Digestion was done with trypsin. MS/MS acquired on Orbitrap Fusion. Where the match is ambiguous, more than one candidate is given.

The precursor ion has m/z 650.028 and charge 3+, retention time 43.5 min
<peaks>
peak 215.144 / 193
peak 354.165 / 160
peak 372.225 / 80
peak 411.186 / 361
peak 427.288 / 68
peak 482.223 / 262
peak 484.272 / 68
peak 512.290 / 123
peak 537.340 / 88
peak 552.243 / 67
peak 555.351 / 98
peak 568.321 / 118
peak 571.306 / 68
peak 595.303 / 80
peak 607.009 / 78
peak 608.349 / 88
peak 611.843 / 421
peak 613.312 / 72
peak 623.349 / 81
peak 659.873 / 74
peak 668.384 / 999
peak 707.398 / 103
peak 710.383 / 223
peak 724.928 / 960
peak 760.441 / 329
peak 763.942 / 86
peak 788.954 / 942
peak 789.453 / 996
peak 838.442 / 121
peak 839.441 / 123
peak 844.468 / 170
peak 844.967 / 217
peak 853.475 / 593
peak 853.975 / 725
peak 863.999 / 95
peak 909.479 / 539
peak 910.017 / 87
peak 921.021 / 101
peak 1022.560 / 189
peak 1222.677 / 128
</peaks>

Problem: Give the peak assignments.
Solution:
623.349 y5
710.383 y6
838.442 y7
909.479 y8
1022.560 y9
568.321 y10++
1222.677 y11
611.843 y11++
668.384 y12++
724.928 y13++
760.441 y14++
788.954 y15++
853.475 y16++
910.017 y17++
613.312 b6
372.225 y3-NH3
659.873 y12-NH3++
844.468 y16-H2O++
844.967 y16-NH3++
354.165 b3-H2O
411.186 b4-H2O
482.223 b5-H2O
595.303 b6-H2O
427.288 int. IISL
789.453 y15++ isotope
839.441 y7 isotope
853.975 y16++ isotope

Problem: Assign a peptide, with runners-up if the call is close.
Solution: ELEGAIISLIAQSSFNKK
How sure: 99%

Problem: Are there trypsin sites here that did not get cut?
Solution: The number of missed sites is 1: after K17.

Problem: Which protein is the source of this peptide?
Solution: Chromosomal replication initiator protein DnaA (dnaA, A0AA94F265, Flavobacterium columnare), residues 346 to 363; it is shared, with other genes numbering 1.

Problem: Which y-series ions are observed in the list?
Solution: y5, y6, y7, y8, y9, y10, y11, y12, y13, y14, y15, y16 and y17.

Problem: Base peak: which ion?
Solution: m/z 668.384 is y12++: the last 12 residues (ISLIAQSSFNKK), charge 2+.